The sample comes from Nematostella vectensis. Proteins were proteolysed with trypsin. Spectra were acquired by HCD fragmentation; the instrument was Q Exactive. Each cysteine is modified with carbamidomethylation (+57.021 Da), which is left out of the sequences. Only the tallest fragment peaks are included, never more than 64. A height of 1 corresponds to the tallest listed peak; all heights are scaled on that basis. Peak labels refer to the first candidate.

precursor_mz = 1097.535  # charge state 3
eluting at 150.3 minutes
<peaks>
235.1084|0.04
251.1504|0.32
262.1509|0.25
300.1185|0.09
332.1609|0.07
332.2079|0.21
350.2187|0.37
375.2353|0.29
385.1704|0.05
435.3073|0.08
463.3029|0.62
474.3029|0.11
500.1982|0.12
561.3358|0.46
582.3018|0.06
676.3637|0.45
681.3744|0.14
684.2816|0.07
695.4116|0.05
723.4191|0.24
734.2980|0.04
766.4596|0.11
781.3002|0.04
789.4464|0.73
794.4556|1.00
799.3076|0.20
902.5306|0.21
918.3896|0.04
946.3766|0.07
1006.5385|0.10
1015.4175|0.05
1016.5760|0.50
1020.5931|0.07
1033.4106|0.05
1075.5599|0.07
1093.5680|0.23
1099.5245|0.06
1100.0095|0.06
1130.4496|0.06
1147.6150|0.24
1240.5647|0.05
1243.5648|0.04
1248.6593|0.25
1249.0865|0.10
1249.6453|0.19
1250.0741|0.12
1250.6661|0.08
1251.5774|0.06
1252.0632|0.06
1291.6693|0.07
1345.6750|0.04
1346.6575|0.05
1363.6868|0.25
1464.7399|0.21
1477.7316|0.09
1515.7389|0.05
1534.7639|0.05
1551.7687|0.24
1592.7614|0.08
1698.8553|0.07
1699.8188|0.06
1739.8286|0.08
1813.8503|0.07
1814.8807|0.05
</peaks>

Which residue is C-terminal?
R (arginine).

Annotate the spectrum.
262.1509 is y2 +SR; 375.2353 is y3 +L; 474.3029 is y4 +V; 561.3358 is y5 +S; 676.3637 is y6 +D; 789.4464 is y7 +I; 902.5306 is y8 +I; 1016.5760 is y9 +N; 1147.6150 is y10 +M; 1248.6593 is y11 +T; 1363.6868 is y12 +D; 1464.7399 is y13 +T; 1551.7687 is y14 +S; 1813.8503 is y16 +DF; 1099.5245 is y20++; 251.1504 is b2 +HL; 350.2187 is b3 +V; 463.3029 is b4 +L; 723.4191 is b6 +PY; 794.4556 is b7 +A; 1006.5385 is b9 +PD; 1093.5680 is b10 +S; 1291.6693 is b12 +PT; 1477.7316 is b14 +GE; 1592.7614 is b15 +D; 1739.8286 is b16 +F; 1251.5774 is b23++; 1345.6750 is y12-H2O; 1346.6575 is y12-NH3; 1240.5647 is y23-NH3++; 332.2079 is b3-H2O; 1075.5599 is b10-H2O; 435.3073 is a4; 766.4596 is a7; 235.1084 is internal YA; 300.1185 is internal PDS; 332.1609 is internal PYA; 385.1704 is internal PTGE; 500.1982 is internal PTGED

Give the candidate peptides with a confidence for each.
1) HLVLPYAPDSPTGEDFSTDTMNIIDSVLSR, 99%

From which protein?
Uncharacterized protein (NEMVEDRAFT_v1g245263, A7SH96), residues 425 to 454.